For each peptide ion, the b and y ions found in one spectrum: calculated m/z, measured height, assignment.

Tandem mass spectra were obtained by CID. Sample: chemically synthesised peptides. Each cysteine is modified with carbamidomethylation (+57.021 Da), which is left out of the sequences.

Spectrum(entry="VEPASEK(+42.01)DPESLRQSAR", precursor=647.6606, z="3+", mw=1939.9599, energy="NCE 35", mz_array=np.array([229.1183, 522.2833, 664.8495, 772.8868, 856.9318]), intensity_array=np.array([62, 94, 31, 94, 1000]), label=["b2", "y9(2+)", "y11(2+)", "y13(2+)", "y15(2+)"])

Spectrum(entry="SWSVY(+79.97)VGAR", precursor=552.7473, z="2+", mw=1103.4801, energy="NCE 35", mz_array=np.array([175.1190, 201.6266, 246.1561, 274.1186, 303.1775, 361.1506, 372.6757, 402.2459, 416.1917, 460.2191, 509.2313, 645.2756, 703.2487, 744.3440, 802.3171, 831.3760, 859.3386, 930.3757]), intensity_array=np.array([40, 30, 170, 410, 60, 70, 10, 140, 80, 80, 100, 280, 60, 160, 60, 1000, 60, 50]), label=["y1", "y4(2+)", "y2", "b2", "y3", "b3", "y6(2+)", "y4", "y7(2+)", "b4", "y8(2+)", "y5", "b5", "y6", "b6", "y7", "b7", "b8"])

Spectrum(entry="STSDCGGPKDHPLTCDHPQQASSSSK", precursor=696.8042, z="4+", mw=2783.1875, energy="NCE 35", mz_array=np.array([391.1460, 408.2089, 451.5348, 460.2276, 495.2409, 528.7571, 548.2545, 566.2780, 571.7302, 593.9408, 608.1981, 620.2566, 622.5895, 632.2831, 654.9405, 665.2195, 666.2859, 674.9814, 676.7986, 707.3323, 716.8097, 726.3395, 727.3224, 740.3129, 745.3467, 763.9919, 773.3517, 793.0026, 798.6902, 807.3378, 822.3952, 837.0325, 851.0239, 864.8513, 866.0432, 880.0346, 890.3672, 899.7258, 919.4479, 933.3807, 947.9210, 1005.3942, 1056.5068, 1142.4531, 1145.4843]), intensity_array=np.array([20, 20, 50, 340, 20, 40, 500, 30, 110, 70, 10, 30, 30, 20, 10, 20, 70, 130, 110, 20, 190, 60, 30, 30, 240, 30, 100, 90, 240, 20, 440, 250, 20, 60, 1000, 20, 50, 40, 140, 270, 10, 40, 20, 100, 10]), label=["b4", "y4", "b13(3+)", "y9(2+)", "y5", "y10(2+)", "y15(3+)", "y6", "b11(2+)", "y16(3+)", "b6", "b12(2+)", "b17(3+)", "y17(3+)", "b18(3+)", "b7", "y12(2+)", "y18(3+)", "b13(2+)", "y19(3+)", "y13(2+)", "y20(3+)", "b14(2+)", "b20(3+)", "y21(3+)", "b21(3+)", "y14(2+)", "b22(3+)", "y22(3+)", "b15(2+)", "y8", "y23(3+)", "b24(3+)", "b16(2+)", "y24(3+)", "b25(3+)", "b9", "y25(3+)", "y9", "b17(2+)", "y17(2+)", "b10", "y10", "b11", "b21(2+)"])